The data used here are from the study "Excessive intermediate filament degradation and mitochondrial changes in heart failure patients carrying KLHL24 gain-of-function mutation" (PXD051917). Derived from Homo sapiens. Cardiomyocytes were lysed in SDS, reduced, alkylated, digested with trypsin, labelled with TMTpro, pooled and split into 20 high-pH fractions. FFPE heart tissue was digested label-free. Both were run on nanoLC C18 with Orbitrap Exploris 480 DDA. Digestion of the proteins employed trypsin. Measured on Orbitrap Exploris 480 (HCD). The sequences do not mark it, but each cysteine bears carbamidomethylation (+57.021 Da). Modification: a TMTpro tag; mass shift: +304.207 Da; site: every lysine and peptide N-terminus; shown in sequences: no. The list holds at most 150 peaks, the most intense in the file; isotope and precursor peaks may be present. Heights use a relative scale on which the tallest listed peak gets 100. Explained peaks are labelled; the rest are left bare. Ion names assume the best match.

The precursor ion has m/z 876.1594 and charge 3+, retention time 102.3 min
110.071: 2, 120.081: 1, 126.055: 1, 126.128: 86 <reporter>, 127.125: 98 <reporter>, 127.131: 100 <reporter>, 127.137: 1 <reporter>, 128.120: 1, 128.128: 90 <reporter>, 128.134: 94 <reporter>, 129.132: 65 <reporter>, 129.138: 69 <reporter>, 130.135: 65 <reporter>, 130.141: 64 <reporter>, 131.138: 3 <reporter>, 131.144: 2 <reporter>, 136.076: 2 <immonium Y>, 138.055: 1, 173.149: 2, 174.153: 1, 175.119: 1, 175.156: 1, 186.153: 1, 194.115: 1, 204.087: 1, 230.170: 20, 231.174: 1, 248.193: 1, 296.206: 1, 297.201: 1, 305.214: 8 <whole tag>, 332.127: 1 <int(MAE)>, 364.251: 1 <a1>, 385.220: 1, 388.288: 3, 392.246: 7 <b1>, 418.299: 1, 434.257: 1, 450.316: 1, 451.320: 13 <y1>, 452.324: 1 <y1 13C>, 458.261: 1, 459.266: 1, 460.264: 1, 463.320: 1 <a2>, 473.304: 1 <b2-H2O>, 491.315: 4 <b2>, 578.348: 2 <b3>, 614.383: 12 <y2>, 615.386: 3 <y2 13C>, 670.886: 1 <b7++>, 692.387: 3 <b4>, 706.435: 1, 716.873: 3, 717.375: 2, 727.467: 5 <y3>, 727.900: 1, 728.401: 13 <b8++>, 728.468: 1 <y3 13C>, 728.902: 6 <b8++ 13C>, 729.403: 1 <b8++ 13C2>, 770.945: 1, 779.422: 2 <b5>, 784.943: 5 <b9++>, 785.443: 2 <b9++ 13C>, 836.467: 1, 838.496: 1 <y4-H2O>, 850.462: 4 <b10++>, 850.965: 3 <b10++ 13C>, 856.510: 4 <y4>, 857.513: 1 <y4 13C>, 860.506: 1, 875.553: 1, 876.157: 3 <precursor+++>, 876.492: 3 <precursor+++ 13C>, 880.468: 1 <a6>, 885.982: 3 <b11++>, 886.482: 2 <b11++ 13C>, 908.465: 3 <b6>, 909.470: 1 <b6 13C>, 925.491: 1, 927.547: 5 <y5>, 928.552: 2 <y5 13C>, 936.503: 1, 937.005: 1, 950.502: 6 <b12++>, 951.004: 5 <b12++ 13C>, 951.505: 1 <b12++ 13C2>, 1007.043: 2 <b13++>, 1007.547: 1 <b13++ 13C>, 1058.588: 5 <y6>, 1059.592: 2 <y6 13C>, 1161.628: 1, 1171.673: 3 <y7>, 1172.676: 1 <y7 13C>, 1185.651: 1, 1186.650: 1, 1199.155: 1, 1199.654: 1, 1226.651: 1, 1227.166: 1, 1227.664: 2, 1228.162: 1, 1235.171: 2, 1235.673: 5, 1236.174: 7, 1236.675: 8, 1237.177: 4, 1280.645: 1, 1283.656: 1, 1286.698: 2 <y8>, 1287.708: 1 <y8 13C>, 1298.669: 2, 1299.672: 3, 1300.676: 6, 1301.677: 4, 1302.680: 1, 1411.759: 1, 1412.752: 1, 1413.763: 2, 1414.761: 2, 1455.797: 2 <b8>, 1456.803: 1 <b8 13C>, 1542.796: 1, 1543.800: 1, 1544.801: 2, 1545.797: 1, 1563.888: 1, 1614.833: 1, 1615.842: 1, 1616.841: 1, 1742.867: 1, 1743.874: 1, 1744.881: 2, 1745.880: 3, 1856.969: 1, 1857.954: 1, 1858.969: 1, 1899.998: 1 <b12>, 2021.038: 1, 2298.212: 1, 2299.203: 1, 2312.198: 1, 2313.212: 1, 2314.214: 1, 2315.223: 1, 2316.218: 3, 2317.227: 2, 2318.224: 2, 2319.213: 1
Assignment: SVSNSEKDIMAEIYK
Match confidence: 99%
Mods: only the fixed ones; Precursor mass error: +2.2 ppm; Share of listed intensity explained: 85%; Bond coverage: 14 of 14; Species: Homo sapiens; Neutral mass: 2625.456 Da; Specificity: one end was not made by the enzyme